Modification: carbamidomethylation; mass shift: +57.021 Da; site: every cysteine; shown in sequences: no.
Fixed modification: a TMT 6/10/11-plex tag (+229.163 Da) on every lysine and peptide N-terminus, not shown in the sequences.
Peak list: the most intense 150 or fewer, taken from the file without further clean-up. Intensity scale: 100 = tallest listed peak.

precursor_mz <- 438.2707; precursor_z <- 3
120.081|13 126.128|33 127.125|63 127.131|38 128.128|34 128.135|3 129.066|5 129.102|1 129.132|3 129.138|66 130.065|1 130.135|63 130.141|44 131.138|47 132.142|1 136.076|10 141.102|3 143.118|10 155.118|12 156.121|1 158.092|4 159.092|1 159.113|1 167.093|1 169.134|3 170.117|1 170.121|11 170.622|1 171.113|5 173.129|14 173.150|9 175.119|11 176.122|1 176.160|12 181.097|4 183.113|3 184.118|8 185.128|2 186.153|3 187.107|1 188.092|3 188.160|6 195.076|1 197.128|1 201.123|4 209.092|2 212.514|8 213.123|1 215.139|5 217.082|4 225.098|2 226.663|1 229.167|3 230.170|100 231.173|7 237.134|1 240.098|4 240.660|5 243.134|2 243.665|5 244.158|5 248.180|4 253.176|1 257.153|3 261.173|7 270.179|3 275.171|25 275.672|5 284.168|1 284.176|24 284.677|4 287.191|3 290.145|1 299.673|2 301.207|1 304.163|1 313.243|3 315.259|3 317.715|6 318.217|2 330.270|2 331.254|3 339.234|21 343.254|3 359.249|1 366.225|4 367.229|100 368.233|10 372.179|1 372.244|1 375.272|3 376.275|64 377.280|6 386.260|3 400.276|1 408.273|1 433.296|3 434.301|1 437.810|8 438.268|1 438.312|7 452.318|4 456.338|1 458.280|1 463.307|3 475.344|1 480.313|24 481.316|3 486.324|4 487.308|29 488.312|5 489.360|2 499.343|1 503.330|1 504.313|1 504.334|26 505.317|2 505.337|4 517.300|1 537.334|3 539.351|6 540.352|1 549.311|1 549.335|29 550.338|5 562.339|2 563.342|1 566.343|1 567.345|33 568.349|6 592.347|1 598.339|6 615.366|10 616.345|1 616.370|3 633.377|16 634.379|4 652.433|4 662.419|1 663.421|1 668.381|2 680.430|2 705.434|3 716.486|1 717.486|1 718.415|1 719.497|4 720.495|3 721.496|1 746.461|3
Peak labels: y_1+ at 376.275, y_2+ at 504.334, y_3+ at 633.377, y_4+ at 746.461, b_1+ at 367.229, b_1++ at 184.118, b_2+ at 480.313, b_2++ at 240.660, b_3+ at 567.345, b_3++ at 284.176, b_4+ at 680.430, y_1-NH3+ at 359.249, y_2-H2O+ at 486.324, y_2-NH3+ at 487.308, y_2-NH3++ at 244.158, y_3-H2O+ at 615.366, y_3-NH3+ at 616.345, b_3-H2O+ at 549.335, b_3-H2O++ at 275.171, b_4-H2O+ at 662.419, a_1+ at 339.234, a_2+ at 452.318, a_3+ at 539.351, a_4+ at 652.433, prec+++ at 438.268, int(LS-CO) at 173.129, int(LS-H2O) at 183.113, int(LS) at 201.123, int(LE-CO) at 215.139, int(LE) at 243.134, cleaved tag at 230.170, reporter ion at 126.128, reporter ion at 127.125, reporter ion at 127.131, reporter ion at 128.128, reporter ion at 128.135, reporter ion at 129.132, reporter ion at 129.138, reporter ion at 130.135, reporter ion at 130.141, reporter ion at 131.138, reporter ion isotope at 132.142, cleaved tag isotope at 231.173, b_3-H2O++ isotope at 275.672, b_3++ isotope at 284.677, b_1+ isotope at 368.233, y_1+ isotope at 377.280, b_2+ isotope at 481.316, y_2-NH3+ isotope at 488.312, y_2+ isotope at 505.337, a_3+ isotope at 540.352, b_3-H2O+ isotope at 550.338, b_3+ isotope at 568.349, y_3-H2O+ isotope at 616.370, y_3+ isotope at 634.379
Match: HLSLEQK
Estimated probability: 99%
Elemental formula: C53[13C]8H103N13[15N]2O16; Monoisotopic mass: 1311.7916 Da; Precursor mass error: -1.0 ppm; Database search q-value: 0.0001; Protein: Early endosome antigen 1 (Eea1, Q8BL66); Protein's organism: Mus musculus; Precursor neutral mass: 1311.790 Da

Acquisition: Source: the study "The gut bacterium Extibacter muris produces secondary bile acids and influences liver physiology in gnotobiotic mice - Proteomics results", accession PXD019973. The material is from Mus musculus. Recorded for this sample: material: liver. The proteins had been digested by trypsin. What were the spectra measured on? Q Exactive HF.